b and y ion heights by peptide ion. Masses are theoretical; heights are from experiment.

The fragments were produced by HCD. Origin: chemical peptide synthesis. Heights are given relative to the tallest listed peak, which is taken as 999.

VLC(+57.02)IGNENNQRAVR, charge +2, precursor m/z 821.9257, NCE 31
175.119 999 y1
213.160 211 b2
274.187 70 y2
345.224 232 y3
373.190 880 b3
429.239 396 y7++
486.274 68 b4
493.760 65 y8++
501.326 56 y4
550.781 47 y9++
579.292 128 y10++
635.834 246 y11++
685.336 52 b12++
715.849 553 y12++
743.427 42 y6
772.392 191 y13++
786.381 102 b7
857.470 220 y7
1270.661 36 y11
1298.627 102 b11
1369.664 66 b12
1468.733 470 b13

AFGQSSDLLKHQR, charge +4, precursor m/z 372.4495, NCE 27
175.119 135 y1
219.113 270 b2
220.622 109 y3++
265.505 36 y6+++
284.669 140 y4++
303.178 191 y2
332.858 28 y8+++
341.211 274 y5++
361.868 32 y9+++
397.753 406 y6++
404.193 57 b4
404.555 5 y10+++
440.236 796 y3
455.267 492 y7++
472.585 8 y12+++
491.225 21 b5
498.783 416 y8++
524.277 10 b10++
542.299 999 y9++
568.331 535 y4
606.328 42 y10++
634.839 239 y11++
681.415 233 y5
693.284 7 b7
794.500 39 y6
909.526 33 y7
996.559 19 y8
1083.591 16 y9

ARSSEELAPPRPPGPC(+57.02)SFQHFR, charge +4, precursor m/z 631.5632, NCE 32
175.119 74 y1
230.127 20 y3++
322.187 55 y2
330.651 53 b6++
367.690 27 y5++
387.193 92 b7++
422.712 19 b8++
459.246 92 y3
531.252 84 b5
539.748 37 y8++
560.612 286 y14+++
587.305 107 y4
597.293 15 b17+++
597.815 21 b11++
660.295 593 b6
665.311 59 y11++
694.868 19 b13++
723.378 198 b14++
734.373 71 y5
743.362 41 y12++
773.379 489 b7
791.888 428 y13++
821.405 126 y6
840.415 999 y14++
844.416 251 b8
851.920 32 b16++
875.933 209 y15++
895.436 36 b17++
932.475 46 y16++
981.436 42 y7
1033.000 17 b19++
1078.489 16 y8
1329.616 32 y11

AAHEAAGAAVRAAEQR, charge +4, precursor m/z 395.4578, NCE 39
143.081 91 b2
175.119 472 y1
205.095 13 b4++
240.614 25 b5++
280.140 619 b3
303.178 831 y2
304.643 6 b7++
365.701 110 y6++
383.204 21 b13+++
409.183 649 b4
415.236 409 y7++
432.220 81 y3
450.754 999 y8++
480.220 396 b5
486.273 250 y9++
503.257 170 y4
503.262 170 y15+++
503.265 170 b11++
514.783 615 y10++
550.302 78 y11++
551.257 61 b6
574.294 414 y5
574.302 414 b13++
585.821 64 y12++
608.279 122 b7
650.342 63 y13++
679.316 18 b8

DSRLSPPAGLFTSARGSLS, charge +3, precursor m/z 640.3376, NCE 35
106.050 499 y1
203.066 52 b2
219.134 135 y2
328.672 325 b6++
359.167 54 b3
377.198 230 b7++
389.706 47 y8++
412.717 97 b8++
441.227 544 b9++
463.241 24 y9++
472.251 67 b4
497.769 337 b10++
519.289 113 y5
548.293 26 y11++
559.283 314 b5
571.304 98 b11++
590.326 236 y6
621.828 53 b12++
656.336 92 b6
677.358 655 y7
680.865 53 y14++
778.405 999 y8
778.913 66 b15++
807.423 52 b16++
824.426 179 b8
850.939 206 b17++
881.448 966 b9
907.481 203 b18++
925.474 558 y9
994.532 433 b10
1095.579 63 y11
1141.600 48 b11
1166.616 30 y12

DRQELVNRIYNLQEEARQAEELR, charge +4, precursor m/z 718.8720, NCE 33
175.119 547 y1
272.135 103 b2
288.203 982 y2
417.246 75 y3
486.765 824 y8++
506.270 129 b8++
529.237 73 b4
551.286 184 y9++
617.325 100 y5
642.321 74 b5
644.344 112 b10++
679.837 100 y11++
701.365 304 b11++
710.035 220 b17+++
711.366 104 y17+++
741.389 138 b6
745.384 160 y6
757.907 205 b12++
782.084 170 y19+++
793.400 120 y13++
819.414 324 b20+++
821.937 123 b13++
825.098 93 y20+++
862.428 999 b21+++
867.784 273 y21+++
874.932 203 y14++
886.458 245 b14++
900.123 117 b22+++
931.474 196 y15++
950.979 334 b15++